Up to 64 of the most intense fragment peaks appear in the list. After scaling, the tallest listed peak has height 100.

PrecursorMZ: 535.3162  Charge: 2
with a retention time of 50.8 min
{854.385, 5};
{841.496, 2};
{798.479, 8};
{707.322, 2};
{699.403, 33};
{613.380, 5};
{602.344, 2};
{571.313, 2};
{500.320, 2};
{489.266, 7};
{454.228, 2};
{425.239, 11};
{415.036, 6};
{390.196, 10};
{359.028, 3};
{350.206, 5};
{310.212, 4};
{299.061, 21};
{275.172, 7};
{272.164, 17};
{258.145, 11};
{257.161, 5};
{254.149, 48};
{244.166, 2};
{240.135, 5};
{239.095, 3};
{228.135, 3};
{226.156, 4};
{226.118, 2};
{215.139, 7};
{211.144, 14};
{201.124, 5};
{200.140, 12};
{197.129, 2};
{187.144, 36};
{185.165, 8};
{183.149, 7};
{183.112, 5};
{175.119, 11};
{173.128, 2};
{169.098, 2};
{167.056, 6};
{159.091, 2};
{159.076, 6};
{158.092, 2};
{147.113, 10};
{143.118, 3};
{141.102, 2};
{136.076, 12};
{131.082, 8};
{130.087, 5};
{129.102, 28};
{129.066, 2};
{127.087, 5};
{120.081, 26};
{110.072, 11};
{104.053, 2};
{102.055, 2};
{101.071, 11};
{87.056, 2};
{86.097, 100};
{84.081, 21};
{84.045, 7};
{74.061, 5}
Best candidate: GTIVPLVDQK, 99%
Precursor error: -0.1 ppm | Explained intensity: 70% | Bonds covered: 8 of 9 | Protein: DNA topoisomerase 2 (DPMN_188826, A0A9D4IBP9) | Protein positions: 935-944 | Observed mass: 1068.618 Da | Order not fixed by the main ion series: G1-T2
Marked peaks: 147.113 = y1, 275.172 = y2, 390.196 = y3, 489.266 = y4, 602.344 = y5, 699.403 = y6, 350.206 = y6 2+, 798.479 = y7, 159.076 = b2, 272.164 = b3, 129.102 = y1-H2O, 130.087 = y1-NH3, 257.161 = y2-H2O, 258.145 = y2-NH3, 254.149 = b3-H2O, 131.082 = a2, 244.166 = a3, 183.149 = internal-PL-CO, 187.144 = internal-TI-CO, 197.129 = internal-VP, 211.144 = internal-PL, 215.139 = internal-TI, 310.212 = internal-IVP, 425.239 = internal-PLVD, 74.061 = imm T, 84.045 = imm Q-NH3, 84.081 = imm K-NH3, 86.097 = imm L/I, 101.071 = imm Q

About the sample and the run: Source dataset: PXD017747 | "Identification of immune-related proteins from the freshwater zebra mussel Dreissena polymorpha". Sampled organism(s): Dreissena polymorpha. Proteins were digested with trypsin. Instrument | Q Exactive HF.